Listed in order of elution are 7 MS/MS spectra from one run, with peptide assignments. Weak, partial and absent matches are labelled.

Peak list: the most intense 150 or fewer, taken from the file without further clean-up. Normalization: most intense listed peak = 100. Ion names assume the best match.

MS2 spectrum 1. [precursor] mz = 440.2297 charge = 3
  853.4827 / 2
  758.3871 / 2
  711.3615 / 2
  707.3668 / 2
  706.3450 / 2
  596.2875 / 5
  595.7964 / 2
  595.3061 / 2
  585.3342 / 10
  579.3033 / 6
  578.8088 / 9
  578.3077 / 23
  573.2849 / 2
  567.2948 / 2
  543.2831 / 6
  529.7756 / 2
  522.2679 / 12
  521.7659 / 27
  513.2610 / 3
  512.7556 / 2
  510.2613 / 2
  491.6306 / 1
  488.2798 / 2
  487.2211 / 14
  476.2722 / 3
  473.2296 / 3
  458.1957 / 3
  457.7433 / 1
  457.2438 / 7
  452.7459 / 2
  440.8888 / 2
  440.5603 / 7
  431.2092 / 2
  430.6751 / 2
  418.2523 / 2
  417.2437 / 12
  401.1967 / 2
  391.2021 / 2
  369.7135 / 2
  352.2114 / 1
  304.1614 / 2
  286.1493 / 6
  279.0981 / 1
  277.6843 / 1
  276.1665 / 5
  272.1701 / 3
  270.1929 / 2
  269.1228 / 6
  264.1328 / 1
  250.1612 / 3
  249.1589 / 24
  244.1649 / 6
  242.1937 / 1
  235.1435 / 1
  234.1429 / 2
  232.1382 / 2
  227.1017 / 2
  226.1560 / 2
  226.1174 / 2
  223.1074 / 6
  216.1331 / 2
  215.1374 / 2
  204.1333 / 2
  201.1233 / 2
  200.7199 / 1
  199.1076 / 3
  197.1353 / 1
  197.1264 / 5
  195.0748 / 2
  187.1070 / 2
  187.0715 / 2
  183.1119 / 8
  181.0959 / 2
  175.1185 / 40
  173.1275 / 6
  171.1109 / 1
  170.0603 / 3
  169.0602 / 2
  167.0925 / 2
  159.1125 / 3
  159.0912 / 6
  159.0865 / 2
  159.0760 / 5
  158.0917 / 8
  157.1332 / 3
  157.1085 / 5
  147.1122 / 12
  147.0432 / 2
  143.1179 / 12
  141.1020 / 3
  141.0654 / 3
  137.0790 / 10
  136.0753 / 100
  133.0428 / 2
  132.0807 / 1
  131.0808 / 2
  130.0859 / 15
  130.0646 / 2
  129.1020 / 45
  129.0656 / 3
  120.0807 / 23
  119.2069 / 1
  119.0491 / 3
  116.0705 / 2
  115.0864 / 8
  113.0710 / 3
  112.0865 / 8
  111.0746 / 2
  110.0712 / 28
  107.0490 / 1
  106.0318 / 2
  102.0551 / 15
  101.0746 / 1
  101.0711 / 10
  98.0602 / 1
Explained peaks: 175.1185 = y1; 304.1614 = y2; 417.2437 = y3; 488.2798 = y4; 585.3342 = y5; 457.2438 = y7(2+); 521.7659 = y8(2+); 578.3077 = y9(2+); 157.1085 = y1-18; 158.0917 = y1-17; 286.1493 = y2-18; 512.7556 = y8-18(2+); 249.1589 = a2; 458.1957 = internal-ERD(cam); 102.0551 = imm E; 112.0865 = imm R-17; 136.0753 = imm Y; 137.0790 = imm Y iso1; 250.1612 = a2 iso1; 457.7433 = y7(2+) iso1; 513.2610 = y8-18(2+) iso1; 522.2679 = y8(2+) iso1; 578.8088 = y9(2+) iso1
Match: YIERD(cam)PALER (0.70); something unlisted (0.30)

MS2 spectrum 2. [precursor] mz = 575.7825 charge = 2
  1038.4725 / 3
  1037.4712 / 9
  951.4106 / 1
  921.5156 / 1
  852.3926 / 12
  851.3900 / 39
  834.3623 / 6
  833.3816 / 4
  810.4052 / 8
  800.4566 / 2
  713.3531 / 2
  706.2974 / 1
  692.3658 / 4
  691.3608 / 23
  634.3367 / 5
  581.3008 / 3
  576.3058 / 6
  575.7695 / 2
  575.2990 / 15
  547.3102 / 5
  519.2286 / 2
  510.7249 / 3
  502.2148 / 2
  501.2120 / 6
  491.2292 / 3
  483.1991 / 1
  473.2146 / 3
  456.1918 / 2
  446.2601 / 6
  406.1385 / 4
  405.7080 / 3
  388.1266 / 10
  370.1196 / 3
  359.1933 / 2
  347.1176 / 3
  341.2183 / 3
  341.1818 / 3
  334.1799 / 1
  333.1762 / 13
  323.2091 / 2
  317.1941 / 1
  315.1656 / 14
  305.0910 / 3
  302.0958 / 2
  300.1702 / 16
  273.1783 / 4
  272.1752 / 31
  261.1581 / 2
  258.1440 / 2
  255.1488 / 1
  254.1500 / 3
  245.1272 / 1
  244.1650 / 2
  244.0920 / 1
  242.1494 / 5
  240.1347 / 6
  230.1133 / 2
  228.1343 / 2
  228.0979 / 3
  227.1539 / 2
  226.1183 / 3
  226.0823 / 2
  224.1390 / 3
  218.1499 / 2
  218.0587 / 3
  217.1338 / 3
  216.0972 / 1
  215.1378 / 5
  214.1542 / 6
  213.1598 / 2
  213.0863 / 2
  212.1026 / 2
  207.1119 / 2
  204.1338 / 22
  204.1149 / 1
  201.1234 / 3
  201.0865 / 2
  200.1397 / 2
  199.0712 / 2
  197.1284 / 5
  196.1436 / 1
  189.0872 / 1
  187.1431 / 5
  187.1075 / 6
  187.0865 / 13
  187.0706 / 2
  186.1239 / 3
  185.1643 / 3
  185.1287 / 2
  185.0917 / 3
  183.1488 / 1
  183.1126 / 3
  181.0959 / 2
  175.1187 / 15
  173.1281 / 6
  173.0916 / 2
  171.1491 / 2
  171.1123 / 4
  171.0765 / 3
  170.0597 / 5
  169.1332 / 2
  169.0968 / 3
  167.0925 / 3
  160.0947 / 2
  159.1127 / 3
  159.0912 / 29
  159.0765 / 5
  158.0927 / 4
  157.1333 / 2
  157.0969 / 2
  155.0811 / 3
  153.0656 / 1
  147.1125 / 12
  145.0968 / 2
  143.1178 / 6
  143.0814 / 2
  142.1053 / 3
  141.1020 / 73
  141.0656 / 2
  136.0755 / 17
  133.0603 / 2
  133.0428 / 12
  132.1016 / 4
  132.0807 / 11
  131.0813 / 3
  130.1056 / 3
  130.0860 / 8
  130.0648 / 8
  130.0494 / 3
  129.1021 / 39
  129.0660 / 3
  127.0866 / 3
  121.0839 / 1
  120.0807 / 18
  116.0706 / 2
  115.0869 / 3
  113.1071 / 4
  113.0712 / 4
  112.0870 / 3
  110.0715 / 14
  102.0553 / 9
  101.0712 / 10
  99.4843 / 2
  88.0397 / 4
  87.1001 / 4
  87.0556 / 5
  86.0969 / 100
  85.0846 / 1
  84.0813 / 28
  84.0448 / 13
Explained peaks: 147.1125 = y1; 333.1762 = y2; 446.2601 = y3; 547.3102 = y4; 634.3367 = y5; 691.3608 = y6; 851.3900 = y7; 1037.4712 = y8; 300.1702 = b2; 129.1021 = y1-18; 130.0860 = y1-17; 315.1656 = y2-18; 833.3816 = y7-18; 834.3623 = y7-17; 510.7249 = y8-17(2+); 272.1752 = a2; 305.0910 = internal-C(cam)GS; 359.1933 = internal-GSTI; 406.1385 = internal-C(cam)GST; 84.0813 = imm K-17; 86.0969 = imm L/I; 133.0428 = imm C(cam); 159.0912 = imm W; 85.0846 = imm K-17 iso1; 87.1001 = imm L/I iso1; 160.0947 = imm W iso1; 273.1783 = a2 iso1; 334.1799 = y2 iso1; 692.3658 = y6 iso1; 852.3926 = y7 iso1; 1038.4725 = y8 iso1
Match: IWC(cam)GSTIE(cam)K (0.70); something unlisted (0.30)

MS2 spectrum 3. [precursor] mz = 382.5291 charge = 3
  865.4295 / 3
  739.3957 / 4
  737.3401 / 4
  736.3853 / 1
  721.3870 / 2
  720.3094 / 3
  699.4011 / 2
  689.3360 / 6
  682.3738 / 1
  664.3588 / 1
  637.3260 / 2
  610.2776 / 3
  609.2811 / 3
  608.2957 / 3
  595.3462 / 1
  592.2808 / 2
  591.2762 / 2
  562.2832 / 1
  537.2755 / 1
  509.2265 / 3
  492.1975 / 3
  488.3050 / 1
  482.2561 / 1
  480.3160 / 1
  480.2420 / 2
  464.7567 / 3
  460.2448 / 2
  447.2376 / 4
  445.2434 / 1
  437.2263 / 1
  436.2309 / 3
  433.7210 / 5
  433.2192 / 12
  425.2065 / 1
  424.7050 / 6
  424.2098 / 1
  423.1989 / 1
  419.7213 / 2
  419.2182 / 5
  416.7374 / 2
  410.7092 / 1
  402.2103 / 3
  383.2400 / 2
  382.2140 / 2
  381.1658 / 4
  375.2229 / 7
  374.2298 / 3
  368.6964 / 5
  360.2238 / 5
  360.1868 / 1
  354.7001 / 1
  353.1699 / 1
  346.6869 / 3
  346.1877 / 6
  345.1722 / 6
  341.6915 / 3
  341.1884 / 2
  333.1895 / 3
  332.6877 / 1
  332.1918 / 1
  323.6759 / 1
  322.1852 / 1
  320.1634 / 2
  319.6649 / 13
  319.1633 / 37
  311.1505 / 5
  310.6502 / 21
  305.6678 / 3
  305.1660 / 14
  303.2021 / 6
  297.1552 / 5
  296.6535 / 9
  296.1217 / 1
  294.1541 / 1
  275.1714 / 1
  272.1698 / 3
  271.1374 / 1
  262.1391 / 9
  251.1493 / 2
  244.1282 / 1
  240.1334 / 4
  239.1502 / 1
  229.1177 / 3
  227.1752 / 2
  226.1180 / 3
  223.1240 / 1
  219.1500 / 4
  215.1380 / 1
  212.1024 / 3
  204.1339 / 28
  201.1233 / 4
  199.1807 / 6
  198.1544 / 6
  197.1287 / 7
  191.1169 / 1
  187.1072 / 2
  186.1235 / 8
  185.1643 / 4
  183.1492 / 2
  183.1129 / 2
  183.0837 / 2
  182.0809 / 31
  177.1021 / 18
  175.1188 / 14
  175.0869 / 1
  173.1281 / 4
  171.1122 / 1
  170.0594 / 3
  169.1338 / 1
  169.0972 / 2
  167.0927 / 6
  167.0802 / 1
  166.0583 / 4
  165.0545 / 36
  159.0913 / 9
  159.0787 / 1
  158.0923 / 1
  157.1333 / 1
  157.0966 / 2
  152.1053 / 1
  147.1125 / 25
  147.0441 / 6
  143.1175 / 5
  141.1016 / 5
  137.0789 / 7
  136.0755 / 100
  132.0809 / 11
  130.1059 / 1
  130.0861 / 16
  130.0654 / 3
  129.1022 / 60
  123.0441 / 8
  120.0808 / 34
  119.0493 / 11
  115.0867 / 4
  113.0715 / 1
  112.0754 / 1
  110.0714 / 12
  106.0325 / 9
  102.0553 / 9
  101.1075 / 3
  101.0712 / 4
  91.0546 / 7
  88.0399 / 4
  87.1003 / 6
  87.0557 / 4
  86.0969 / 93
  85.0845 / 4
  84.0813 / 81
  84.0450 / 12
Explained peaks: 182.0809 = y1; 319.1633 = b4(2+); 736.3853 = b5; 368.6964 = b5(2+); 865.4295 = b6; 433.2192 = b6(2+); 239.1502 = b2-18; 240.1334 = b2-17; 120.0808 = b2-18(2+); 310.6502 = b4-17(2+); 360.1868 = b5-17(2+); 424.2098 = b6-18(2+); 424.7050 = b6-17(2+); 101.1075 = a1; 423.1989 = internal-H(cam)VE; 509.2265 = internal-QWH(cam); 608.2957 = internal-QWH(cam)V; 609.2811 = internal-WH(cam)VE; 84.0450 = imm E-18; 84.0813 = imm K-17; 101.0712 = imm Q; 102.0553 = imm E; 110.0714 = imm H; 136.0755 = imm Y; 159.0913 = imm W; 85.0845 = imm K-17 iso1; 137.0789 = imm Y iso1; 183.0837 = y1 iso1; 311.1505 = b4-17(2+) iso1; 319.6649 = b4(2+) iso1; 320.1634 = b4(2+) iso2; 425.2065 = b6-17(2+) iso1; 433.7210 = b6(2+) iso1
Match: KQWH(cam)VEVY (0.50); something unlisted (0.50)

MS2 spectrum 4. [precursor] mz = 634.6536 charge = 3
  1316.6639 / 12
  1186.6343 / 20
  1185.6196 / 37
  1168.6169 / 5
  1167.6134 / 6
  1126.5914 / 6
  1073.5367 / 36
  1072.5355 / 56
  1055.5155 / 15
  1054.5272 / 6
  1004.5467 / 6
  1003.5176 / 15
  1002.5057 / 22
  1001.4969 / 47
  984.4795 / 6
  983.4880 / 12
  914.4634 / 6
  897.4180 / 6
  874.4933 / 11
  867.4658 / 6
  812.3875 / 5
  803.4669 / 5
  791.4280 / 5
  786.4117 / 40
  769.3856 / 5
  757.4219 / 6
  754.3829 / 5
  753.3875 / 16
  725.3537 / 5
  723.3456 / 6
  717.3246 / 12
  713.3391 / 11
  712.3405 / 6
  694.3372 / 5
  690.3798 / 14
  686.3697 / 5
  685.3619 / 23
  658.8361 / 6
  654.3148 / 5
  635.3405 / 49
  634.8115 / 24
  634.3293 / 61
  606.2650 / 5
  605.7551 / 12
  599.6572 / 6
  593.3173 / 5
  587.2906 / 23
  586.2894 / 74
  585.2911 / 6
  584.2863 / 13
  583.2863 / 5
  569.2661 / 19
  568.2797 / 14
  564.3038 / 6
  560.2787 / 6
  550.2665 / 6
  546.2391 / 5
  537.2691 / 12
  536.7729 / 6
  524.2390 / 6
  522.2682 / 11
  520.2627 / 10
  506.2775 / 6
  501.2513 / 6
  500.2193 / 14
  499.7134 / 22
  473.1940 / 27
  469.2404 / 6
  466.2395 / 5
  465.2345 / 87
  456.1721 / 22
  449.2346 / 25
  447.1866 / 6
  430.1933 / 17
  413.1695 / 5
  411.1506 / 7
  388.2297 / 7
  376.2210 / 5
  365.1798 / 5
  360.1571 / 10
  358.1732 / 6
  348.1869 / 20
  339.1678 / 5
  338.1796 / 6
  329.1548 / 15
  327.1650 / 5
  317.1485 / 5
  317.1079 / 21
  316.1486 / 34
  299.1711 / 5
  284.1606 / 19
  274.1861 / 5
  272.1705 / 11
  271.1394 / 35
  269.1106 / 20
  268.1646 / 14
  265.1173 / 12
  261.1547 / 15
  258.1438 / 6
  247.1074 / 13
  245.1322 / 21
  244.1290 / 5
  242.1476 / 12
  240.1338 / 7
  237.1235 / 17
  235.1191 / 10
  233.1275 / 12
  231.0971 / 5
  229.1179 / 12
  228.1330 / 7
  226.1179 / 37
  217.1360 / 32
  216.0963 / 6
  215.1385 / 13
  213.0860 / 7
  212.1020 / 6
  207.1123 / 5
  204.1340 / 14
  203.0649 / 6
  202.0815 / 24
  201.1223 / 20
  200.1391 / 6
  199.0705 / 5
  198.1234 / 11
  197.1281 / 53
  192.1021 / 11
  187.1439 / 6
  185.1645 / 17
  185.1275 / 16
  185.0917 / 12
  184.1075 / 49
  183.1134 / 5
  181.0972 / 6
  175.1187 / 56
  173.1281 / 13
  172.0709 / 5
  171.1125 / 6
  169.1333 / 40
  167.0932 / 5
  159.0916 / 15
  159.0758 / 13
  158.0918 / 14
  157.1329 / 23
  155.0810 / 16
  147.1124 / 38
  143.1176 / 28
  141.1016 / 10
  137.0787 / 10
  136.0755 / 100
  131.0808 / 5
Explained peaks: 147.1124 = y1; 261.1547 = y2; 131.0808 = y2(2+); 348.1869 = y3; 449.2346 = y4; 685.3619 = y6; 786.4117 = y7; 914.4634 = y8; 1001.4969 = y9; 501.2513 = y9(2+); 1072.5355 = y10; 536.7729 = y10(2+); 1185.6196 = y11; 593.3173 = y11(2+); 658.8361 = y12(2+); 271.1394 = b2; 358.1732 = b3; 473.1940 = b4; 586.2894 = b5; 717.3246 = b6; 1316.6639 = b12; 244.1290 = y2-17; 769.3856 = y7-17; 983.4880 = y9-18; 984.4795 = y9-17; 1054.5272 = y10-18; 1055.5155 = y10-17; 1167.6134 = y11-18; 456.1721 = b4-17; 568.2797 = b5-18; 812.3875 = b7-18; 316.1486 = internal-SDL; 317.1079 = internal-NSD; 338.1796 = internal-TVH; 360.1571 = internal-DLM; 430.1933 = internal-NSDL; 447.1866 = internal-SDLM; 466.2395 = internal-QTVH; 317.1485 = internal-SDL iso1; 587.2906 = b5 iso1; 686.3697 = y6 iso1; 1002.5057 = y9 iso1; 1003.5176 = y9 iso2; 1073.5367 = y10 iso1; 1168.6169 = y11-18 iso1
Match: (cam)-VNSDLMLASQTVHTSNK (0.70); something unlisted (0.30)

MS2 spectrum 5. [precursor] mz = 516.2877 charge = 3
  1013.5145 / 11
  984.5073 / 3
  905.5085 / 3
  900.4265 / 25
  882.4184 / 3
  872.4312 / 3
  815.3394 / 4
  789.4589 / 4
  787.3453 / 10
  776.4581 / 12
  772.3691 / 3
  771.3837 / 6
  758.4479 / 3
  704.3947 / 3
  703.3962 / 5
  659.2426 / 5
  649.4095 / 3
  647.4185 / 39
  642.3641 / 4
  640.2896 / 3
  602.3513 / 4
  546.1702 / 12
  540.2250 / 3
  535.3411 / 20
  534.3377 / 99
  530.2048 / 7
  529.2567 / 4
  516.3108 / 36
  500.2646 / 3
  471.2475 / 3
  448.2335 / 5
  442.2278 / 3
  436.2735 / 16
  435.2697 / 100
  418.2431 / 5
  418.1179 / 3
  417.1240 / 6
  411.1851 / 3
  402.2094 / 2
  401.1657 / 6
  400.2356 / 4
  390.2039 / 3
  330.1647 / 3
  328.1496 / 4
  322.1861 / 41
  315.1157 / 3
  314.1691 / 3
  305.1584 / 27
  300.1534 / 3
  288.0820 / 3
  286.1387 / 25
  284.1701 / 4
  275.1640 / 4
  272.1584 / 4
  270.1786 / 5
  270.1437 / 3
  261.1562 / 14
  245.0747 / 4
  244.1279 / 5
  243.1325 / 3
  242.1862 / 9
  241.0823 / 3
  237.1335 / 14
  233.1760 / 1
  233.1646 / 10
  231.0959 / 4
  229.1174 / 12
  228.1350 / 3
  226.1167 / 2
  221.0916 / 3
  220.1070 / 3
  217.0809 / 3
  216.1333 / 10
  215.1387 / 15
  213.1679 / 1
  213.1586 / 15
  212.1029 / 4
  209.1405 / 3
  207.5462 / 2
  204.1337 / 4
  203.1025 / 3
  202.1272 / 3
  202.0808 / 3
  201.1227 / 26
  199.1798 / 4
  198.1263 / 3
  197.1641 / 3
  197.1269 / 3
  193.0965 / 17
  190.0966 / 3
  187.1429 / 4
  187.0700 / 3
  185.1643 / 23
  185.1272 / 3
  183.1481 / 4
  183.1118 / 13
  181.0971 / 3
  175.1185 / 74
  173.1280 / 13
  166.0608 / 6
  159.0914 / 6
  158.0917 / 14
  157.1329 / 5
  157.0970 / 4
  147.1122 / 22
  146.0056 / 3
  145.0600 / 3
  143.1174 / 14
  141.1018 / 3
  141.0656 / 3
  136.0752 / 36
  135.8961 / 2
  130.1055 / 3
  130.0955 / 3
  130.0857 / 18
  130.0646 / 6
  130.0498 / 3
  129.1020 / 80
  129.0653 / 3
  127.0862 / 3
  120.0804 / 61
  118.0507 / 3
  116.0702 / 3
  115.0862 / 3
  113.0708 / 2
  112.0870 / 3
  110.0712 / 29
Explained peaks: 175.1185 = y1; 322.1861 = y2; 435.2697 = y3; 534.3377 = y4; 647.4185 = y5; 776.4581 = y6; 905.5085 = y7; 242.1862 = b2; 771.3837 = b6; 900.4265 = b7; 1013.5145 = b8; 158.0917 = y1-17; 305.1584 = y2-17; 418.2431 = y3-17; 758.4479 = y6-18; 882.4184 = b7-18; 872.4312 = a7; 185.1643 = internal-LV-28; 201.1227 = internal-ID-28; 213.1586 = internal-LV; 215.1387 = internal-EL-28; 229.1174 = internal-ID; 233.1646 = internal-LF-28; 243.1325 = internal-EL; 261.1562 = internal-LF; 288.0820 = internal-DD(cam); 401.1657 = internal-IDD(cam); 417.1240 = internal-DD(cam)E; 529.2567 = internal-KIDD(cam); 530.2048 = internal-IDD(cam)E; 112.0870 = imm R-17; 120.0804 = imm F; 202.1272 = internal-ID-28 iso1; 436.2735 = y3 iso1; 535.3411 = y4 iso1
Match: IKIDD(cam)EELVLFR (0.25); IKID(cam)DEELVLFR (0.25); (cam)-IKIDDEELVLFR (0.15); IKIDDE(cam)ELVLFR (0.05); something unlisted (0.30)

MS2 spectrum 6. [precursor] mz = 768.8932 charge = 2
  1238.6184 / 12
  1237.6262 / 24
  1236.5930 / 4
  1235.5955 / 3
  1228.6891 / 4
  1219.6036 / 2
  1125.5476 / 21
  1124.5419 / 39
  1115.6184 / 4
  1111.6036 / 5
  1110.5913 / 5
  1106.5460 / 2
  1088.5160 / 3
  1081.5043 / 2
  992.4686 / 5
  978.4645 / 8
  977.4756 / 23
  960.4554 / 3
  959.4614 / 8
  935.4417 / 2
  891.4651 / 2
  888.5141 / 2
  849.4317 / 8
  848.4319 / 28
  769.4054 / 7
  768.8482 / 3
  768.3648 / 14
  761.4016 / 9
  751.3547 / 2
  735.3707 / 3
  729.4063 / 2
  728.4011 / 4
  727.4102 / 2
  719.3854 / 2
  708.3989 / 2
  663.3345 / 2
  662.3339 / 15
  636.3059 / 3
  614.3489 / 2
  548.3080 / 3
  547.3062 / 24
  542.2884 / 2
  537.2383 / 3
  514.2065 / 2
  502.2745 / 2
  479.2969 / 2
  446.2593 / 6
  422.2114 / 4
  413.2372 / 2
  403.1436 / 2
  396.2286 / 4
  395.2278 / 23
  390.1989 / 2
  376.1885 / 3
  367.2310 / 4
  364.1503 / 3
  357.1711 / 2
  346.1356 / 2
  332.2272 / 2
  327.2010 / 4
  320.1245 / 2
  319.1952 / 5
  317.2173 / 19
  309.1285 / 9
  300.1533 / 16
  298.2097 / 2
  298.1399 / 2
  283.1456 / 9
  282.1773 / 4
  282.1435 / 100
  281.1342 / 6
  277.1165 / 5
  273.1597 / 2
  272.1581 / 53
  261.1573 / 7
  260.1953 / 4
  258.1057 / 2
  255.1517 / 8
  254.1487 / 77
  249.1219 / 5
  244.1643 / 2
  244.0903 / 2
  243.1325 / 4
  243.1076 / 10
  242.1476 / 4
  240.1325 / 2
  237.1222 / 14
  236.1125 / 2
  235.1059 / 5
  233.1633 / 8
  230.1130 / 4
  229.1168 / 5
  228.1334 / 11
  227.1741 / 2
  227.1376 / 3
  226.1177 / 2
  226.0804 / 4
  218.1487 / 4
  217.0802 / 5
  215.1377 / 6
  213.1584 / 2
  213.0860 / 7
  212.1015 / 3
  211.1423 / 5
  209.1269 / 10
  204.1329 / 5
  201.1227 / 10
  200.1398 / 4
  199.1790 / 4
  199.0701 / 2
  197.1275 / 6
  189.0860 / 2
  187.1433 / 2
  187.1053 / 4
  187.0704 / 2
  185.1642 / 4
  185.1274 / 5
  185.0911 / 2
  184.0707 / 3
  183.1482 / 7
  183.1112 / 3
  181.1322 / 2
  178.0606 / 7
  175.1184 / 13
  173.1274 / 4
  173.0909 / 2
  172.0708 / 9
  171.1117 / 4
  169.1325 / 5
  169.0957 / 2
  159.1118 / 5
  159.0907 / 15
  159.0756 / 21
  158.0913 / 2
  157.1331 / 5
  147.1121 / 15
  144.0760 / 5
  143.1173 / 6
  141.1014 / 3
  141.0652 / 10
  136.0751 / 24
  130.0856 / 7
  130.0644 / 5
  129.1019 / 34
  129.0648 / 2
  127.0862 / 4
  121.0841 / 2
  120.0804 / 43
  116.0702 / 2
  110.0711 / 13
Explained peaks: 147.1121 = y1; 260.1953 = y2; 317.2173 = y3; 446.2593 = y4; 547.3062 = y5; 662.3339 = y6; 761.4016 = y7; 848.4319 = y8; 977.4756 = y9; 1124.5419 = y10; 1237.6262 = y11; 300.1533 = b2; 413.2372 = b3; 129.1019 = y1-18; 130.0856 = y1-17; 959.4614 = y9-18; 282.1435 = b2-18; 395.2278 = b3-18; 159.0756 = a1; 272.1581 = a2; 143.1173 = internal-GL-28; 159.1118 = internal-SV-28; 169.0957 = internal-SV-18; 171.1117 = internal-GL; 187.0704 = internal-EG; 187.1053 = internal-SV; 189.0860 = internal-ES-28; 199.0701 = internal-ES-18; 199.1790 = internal-LL-28; 217.0802 = internal-ES; 227.1741 = internal-LL; 233.1633 = internal-LF-28; 249.1219 = internal-FE-28; 261.1573 = internal-LF; 277.1165 = internal-FE; 346.1356 = internal-FES-18; 364.1503 = internal-FES; 390.1989 = internal-LFE; 403.1436 = internal-DTEG; 120.0804 = imm F; 121.0841 = imm F iso1; 273.1597 = a2 iso1; 283.1456 = b2-18 iso1; 396.2286 = b3-18 iso1; 548.3080 = y5 iso1; 663.3345 = y6 iso1; 849.4317 = y8 iso1; 1125.5476 = y10 iso1
Match: E(cam)LLFESVDTEGLK (0.50); (cam)-ELLFESVDTEGLK (0.15); something unlisted (0.35)

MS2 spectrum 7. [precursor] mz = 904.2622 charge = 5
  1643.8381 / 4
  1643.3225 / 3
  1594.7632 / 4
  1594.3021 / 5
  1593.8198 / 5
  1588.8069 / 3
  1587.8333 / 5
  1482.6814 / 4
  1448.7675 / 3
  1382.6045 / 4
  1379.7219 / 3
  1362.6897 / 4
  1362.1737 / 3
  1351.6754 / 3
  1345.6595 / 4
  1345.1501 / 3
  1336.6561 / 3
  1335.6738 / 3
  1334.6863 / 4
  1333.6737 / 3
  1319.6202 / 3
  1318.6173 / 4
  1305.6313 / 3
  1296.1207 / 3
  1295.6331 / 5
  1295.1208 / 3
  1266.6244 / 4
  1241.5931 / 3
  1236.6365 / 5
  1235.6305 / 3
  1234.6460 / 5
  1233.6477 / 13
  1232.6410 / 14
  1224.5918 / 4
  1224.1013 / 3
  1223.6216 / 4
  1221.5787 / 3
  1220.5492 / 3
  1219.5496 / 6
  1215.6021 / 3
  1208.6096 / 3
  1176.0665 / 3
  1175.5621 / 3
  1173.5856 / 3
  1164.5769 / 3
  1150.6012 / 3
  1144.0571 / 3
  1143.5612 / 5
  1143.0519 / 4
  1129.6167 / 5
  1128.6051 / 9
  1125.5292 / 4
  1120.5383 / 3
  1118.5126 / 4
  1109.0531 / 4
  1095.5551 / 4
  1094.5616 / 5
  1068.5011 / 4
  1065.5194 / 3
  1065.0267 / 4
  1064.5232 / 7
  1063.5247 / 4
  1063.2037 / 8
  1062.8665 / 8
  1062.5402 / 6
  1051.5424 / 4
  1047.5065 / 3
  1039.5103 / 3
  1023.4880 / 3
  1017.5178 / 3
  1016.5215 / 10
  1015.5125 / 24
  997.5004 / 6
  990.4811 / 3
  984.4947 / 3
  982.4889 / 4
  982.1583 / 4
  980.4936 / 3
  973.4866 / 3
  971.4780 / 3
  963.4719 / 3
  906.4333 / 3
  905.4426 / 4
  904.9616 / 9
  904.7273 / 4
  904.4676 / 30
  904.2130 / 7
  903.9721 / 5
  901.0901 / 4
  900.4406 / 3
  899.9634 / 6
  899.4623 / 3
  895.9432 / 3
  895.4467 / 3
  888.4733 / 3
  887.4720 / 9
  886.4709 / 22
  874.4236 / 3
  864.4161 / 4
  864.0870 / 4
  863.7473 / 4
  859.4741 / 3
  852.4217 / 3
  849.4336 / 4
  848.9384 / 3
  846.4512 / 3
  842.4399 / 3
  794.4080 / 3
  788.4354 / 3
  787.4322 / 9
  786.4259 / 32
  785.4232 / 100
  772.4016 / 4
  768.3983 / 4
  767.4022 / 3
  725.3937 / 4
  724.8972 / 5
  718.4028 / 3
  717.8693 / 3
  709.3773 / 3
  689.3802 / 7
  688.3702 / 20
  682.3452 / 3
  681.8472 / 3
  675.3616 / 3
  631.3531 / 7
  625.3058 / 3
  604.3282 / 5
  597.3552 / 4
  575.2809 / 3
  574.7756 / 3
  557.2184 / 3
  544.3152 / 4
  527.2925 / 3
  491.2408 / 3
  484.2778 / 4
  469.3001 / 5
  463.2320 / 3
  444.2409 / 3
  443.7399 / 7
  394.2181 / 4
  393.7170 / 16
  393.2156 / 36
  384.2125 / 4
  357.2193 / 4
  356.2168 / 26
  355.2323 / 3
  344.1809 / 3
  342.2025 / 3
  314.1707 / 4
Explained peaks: none
Match: no reliable match

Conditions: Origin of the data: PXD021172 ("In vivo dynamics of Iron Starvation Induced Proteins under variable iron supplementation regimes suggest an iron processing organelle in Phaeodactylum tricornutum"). Sample: Phaeodactylum tricornutum. Recorded for this sample: material: cells. The protein sample was treated with trypsin for digestion. Spectra were acquired on Q Exactive Plus.